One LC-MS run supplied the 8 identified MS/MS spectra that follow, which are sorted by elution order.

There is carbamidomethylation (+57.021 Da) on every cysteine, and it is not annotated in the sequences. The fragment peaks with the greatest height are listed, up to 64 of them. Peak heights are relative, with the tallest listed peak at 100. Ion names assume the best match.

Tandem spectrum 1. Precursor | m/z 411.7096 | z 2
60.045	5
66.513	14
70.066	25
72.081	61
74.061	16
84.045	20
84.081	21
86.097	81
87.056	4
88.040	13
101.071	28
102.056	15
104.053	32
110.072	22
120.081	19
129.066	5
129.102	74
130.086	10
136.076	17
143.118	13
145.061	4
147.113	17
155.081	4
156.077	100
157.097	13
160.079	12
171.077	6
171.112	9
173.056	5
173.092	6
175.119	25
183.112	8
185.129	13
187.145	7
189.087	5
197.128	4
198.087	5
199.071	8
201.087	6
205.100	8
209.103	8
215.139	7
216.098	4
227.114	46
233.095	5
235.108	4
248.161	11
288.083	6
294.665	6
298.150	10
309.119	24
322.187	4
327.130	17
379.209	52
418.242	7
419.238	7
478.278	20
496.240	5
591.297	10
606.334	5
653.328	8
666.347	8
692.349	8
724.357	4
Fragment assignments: {"60.045": "immonium S", "72.081": "immonium V", "84.045": "immonium E-H2O", "101.071": "immonium Q", "102.056": "a1", "120.081": "immonium F", "175.119": "y1", "189.087": "a2", "199.071": "b2-H2O", "322.187": "y2", "327.130": "b3-H2O", "379.209": "y3", "478.278": "y4", "606.334": "y5"}
First choice: ESQVGFR
Reliability: 0.99
Observed mass: 821.405 Da

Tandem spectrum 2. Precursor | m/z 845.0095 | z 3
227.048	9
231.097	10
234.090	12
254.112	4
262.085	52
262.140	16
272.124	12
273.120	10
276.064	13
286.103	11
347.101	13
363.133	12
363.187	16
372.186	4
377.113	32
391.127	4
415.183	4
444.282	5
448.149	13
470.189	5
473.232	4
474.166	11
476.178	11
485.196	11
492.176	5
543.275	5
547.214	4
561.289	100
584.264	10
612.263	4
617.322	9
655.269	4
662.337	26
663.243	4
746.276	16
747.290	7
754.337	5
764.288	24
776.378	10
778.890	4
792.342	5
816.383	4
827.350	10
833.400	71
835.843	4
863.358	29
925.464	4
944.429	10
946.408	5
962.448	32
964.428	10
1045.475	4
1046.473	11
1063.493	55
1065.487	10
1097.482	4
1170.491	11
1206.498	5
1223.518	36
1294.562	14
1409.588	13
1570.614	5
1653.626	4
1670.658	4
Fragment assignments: {"231.097": "TE internal", "234.090": "a2", "262.085": "b2", "262.140": "y2", "273.120": "GNT internal", "276.064": "CD internal", "347.101": "CDA internal", "363.133": "b3", "363.187": "y3", "377.113": "TCD internal", "391.127": "CTE internal", "415.183": "PTTD internal", "448.149": "TCDA internal", "474.166": "b4-H2O", "476.178": "VTCD internal", "492.176": "b4", "543.275": "y5-H2O", "561.289": "y5", "612.263": "y11++", "662.337": "y6", "746.276": "b8-H2O", "764.288": "b8", "776.378": "y7", "816.383": "y8-NH3", "833.400": "y8", "835.843": "y15++", "863.358": "b9", "944.429": "y9-H2O", "962.448": "y9", "1045.475": "y10-H2O", "1046.473": "y10-NH3", "1063.493": "y10", "1206.498": "y11-NH3", "1223.518": "y11", "1294.562": "y12", "1409.588": "y13", "1653.626": "y15-NH3", "1670.658": "y15"}
First choice: TCTESGGAVTCDACTEGNTPTTDK
Reliability: 0.99
Observed mass: 2532.007 Da

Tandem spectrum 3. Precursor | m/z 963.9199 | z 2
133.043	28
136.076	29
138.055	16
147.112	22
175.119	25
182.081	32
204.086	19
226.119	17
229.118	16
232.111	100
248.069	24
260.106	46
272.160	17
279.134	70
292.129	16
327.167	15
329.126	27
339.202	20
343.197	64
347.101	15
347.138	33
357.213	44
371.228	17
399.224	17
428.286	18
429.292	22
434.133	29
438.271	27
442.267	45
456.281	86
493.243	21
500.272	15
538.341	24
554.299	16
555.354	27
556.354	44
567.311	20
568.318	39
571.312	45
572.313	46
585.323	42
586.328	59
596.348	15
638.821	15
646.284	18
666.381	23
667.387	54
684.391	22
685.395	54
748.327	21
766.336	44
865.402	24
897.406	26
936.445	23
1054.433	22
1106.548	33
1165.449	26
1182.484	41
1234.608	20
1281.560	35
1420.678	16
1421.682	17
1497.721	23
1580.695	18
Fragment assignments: {"133.043": "immonium C(cam)", "136.076": "immonium Y", "147.112": "y1", "329.126": "b3-H2O", "347.138": "b3", "646.284": "b6", "1054.433": "y8", "1165.449": "y9-NH3", "1182.484": "y9", "1281.560": "y10", "1580.695": "y13"}
First choice: VSCADLVQDEEQYNEK
Reliability: 0.90
Observed mass: 1925.825 Da

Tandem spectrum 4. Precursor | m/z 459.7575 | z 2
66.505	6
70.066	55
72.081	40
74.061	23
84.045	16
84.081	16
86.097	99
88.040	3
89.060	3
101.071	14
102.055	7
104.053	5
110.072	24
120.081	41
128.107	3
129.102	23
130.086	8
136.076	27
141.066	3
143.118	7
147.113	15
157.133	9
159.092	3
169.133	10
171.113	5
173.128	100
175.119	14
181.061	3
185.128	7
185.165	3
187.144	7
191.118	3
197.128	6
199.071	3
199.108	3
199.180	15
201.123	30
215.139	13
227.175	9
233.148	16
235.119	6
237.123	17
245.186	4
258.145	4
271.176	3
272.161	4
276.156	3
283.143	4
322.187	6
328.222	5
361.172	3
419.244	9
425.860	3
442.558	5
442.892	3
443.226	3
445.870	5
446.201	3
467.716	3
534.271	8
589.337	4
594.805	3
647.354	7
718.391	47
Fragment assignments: {"72.081": "immonium V", "74.061": "a1", "86.097": "immonium L/I", "88.040": "immonium D", "104.053": "immonium M", "143.118": "VA-CO internal", "157.133": "AL-CO internal", "171.113": "VA internal", "173.128": "a2", "175.119": "y1", "185.128": "AL internal", "201.123": "b2", "271.176": "y2-NH3", "272.161": "b3", "419.244": "y3", "534.271": "y4", "647.354": "y5", "718.391": "y6"}
First choice: TVALDMLR
Reliability: 0.99
Observed mass: 917.500 Da

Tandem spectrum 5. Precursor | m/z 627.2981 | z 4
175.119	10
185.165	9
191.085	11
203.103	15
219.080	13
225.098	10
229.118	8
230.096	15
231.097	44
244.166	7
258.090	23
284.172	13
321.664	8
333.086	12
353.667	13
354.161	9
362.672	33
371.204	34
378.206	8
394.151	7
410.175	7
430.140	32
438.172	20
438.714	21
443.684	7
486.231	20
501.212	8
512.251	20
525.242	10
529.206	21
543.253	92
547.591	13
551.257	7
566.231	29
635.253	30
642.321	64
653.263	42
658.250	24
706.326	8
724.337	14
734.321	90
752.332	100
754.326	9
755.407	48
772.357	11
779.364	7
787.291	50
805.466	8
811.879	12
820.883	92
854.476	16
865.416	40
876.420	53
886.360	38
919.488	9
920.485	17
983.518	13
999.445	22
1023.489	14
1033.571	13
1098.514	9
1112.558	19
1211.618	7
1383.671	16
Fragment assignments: {"284.172": "y2", "333.086": "CGD internal", "371.204": "y3", "430.140": "PCGD internal", "438.172": "b4", "525.242": "y5-NH3", "529.206": "PCGDV internal", "566.231": "b5", "635.253": "b6-H2O", "653.263": "b6", "658.250": "PCGDVE internal", "724.337": "a7", "734.321": "b7-H2O", "752.332": "b7", "865.416": "b8"}
First choice: DNAHQSVIPCGDVEEITVGNSHK
Reliability: 0.90
Observed mass: 2505.163 Da

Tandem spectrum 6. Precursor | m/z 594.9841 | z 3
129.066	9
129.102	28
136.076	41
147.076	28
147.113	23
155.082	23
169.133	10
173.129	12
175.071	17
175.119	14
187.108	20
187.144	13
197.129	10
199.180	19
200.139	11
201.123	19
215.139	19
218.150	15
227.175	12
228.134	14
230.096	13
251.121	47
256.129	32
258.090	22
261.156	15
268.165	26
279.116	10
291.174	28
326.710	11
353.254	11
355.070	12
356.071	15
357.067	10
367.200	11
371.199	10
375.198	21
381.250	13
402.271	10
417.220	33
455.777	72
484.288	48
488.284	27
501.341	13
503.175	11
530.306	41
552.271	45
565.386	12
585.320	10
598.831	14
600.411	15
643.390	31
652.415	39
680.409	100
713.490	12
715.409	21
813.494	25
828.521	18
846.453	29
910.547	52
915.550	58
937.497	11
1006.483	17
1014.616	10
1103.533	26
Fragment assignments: {"129.102": "y1-H2O", "147.113": "y1", "187.108": "a2", "261.156": "y3", "291.174": "b5++", "375.198": "y4", "484.288": "b4", "488.284": "y5", "503.175": "PCMN internal", "552.271": "y10++", "652.415": "a6", "680.409": "b6", "715.409": "y7", "846.453": "y8", "937.497": "b8", "1006.483": "y9", "1103.533": "y10"}
First choice: DVRLPVPCMNIINGGK
Reliability: 0.99
Observed mass: 1781.930 Da

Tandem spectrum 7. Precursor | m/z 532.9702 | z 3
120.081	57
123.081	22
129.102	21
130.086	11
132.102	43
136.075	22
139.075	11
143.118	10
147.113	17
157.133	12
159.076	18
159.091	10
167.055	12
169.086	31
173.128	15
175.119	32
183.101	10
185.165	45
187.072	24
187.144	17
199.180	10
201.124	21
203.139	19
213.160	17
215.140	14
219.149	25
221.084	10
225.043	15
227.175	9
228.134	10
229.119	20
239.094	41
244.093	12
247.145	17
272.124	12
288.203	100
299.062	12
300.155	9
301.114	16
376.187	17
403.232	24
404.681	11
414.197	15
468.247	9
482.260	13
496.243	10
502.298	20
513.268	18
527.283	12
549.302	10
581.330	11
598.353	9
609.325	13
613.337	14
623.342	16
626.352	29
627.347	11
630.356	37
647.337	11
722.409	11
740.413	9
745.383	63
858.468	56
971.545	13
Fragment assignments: {"175.119": "y1", "185.165": "a2", "213.160": "b2", "288.203": "y2", "300.155": "LGE internal", "301.114": "GEN internal", "403.232": "y3", "414.197": "LGEN internal", "496.243": "b5-NH3", "502.298": "y4", "513.268": "b5", "598.353": "a6", "609.325": "b6-NH3", "613.337": "y5-NH3", "626.352": "b6", "630.356": "y5", "722.409": "b7-NH3", "740.413": "y13-H2O++", "745.383": "y6", "858.468": "y7", "971.545": "y8"}
First choice: VLGENLLLDQVDIR
Reliability: 0.99
Observed mass: 1595.889 Da

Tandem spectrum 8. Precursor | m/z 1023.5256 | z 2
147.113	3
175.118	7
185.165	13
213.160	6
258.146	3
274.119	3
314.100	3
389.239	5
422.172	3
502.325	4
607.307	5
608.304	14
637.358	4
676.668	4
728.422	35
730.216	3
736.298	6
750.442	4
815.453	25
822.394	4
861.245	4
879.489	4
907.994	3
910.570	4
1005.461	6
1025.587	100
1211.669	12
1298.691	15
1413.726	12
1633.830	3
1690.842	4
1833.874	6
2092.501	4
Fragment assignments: {"147.113": "y1", "185.165": "a2", "213.160": "b2", "258.146": "y2-H2O", "274.119": "SW internal", "389.239": "y3", "502.325": "y4", "637.358": "PLSPEL internal", "728.422": "y6", "815.453": "y7", "1025.587": "y9", "1211.669": "y10", "1298.691": "y11", "1413.726": "y12", "1833.874": "y16"}
First choice: LVGSFEDSWPLSPELLEK
Reliability: 0.99
Observed mass: 2045.037 Da

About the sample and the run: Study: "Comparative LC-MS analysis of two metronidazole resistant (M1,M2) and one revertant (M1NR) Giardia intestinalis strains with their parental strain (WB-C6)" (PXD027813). Species: Giardia lamblia ATCC 50803. The sample: material: trophozoite cells; medium: TYI-S-33; strain: WB-C6; genotype: parental, metronidazole sensitive. Proteins were proteolysed with trypsin. Spectra from Q Exactive Plus, fragmentation method HCD.